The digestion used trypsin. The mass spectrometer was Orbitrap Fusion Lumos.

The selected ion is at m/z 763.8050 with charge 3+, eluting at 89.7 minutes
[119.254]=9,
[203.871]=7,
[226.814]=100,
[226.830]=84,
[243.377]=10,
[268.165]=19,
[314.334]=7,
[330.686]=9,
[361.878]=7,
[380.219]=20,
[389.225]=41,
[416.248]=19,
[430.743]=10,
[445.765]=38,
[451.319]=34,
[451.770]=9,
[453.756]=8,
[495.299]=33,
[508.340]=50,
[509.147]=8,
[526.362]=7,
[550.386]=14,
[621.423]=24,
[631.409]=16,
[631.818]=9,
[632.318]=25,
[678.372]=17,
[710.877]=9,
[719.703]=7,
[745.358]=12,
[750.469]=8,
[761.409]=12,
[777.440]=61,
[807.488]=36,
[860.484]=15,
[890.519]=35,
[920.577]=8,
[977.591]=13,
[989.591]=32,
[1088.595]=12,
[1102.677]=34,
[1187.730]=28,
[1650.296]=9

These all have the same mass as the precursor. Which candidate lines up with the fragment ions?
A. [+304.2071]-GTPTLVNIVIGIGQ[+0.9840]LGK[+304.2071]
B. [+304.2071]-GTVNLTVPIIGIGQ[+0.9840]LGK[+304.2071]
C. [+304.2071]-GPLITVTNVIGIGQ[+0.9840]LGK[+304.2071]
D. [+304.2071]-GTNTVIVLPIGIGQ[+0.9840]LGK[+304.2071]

D; [+304.2071]-GTNTVIVLPIGIGQ[+0.9840]LGK[+304.2071].

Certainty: 99%
What each peak is: [(268.17, "internal PIG"), (451.32, "y1"), (508.34, "y2"), (621.42, "y3"), (678.37, "b4"), (750.47, "y4"), (777.44, "b5"), (807.49, "y5"), (890.52, "b6"), (920.58, "y6"), (977.59, "y7"), (989.59, "b7"), (1102.68, "b8"), (1187.73, "y9")]